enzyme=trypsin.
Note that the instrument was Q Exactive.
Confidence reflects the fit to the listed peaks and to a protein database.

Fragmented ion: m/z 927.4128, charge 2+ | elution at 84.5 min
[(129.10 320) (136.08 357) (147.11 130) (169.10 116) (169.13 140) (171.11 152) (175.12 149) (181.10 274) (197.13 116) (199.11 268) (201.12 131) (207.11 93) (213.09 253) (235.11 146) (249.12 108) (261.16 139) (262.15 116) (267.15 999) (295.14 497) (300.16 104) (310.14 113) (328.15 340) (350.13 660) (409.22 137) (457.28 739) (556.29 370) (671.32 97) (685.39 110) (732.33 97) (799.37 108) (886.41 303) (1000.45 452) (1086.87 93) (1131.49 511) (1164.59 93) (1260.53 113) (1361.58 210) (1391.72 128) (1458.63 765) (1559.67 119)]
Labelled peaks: 267.15 a(2)+, 1458.63 y(12)+, 1131.49 y(9)+, 295.14 b(2)+, 1000.45 y(8)+, 556.29 y(4)+, 328.15 internal PTE, 886.41 y(7)+, 181.10 internal TP-H2O, 199.11 internal TP, 1361.58 y(11)+, 171.11 internal TP-CO, 175.12 y(1)+, 235.11 internal FS, 409.22 y(3)+, 1559.67 y(13)+, 262.15 y(2)+, 310.14 internal PTE-H2O, 1260.53 y(10)+, 799.37 y(6)+, 249.12 internal FT, 300.16 internal TPT, 671.32 y(5)+, 207.11 internal FS-CO
Candidates:
1) FFTPTEMNSQDFFSR (0.99)
Modified residues: none | Elemental formula: C84H116N20O26S | Precursor error: +1.1 ppm | Explained intensity: 64% | Backbone bonds with an ion: 13 of 14 | Neutral mass: 1852.811 Da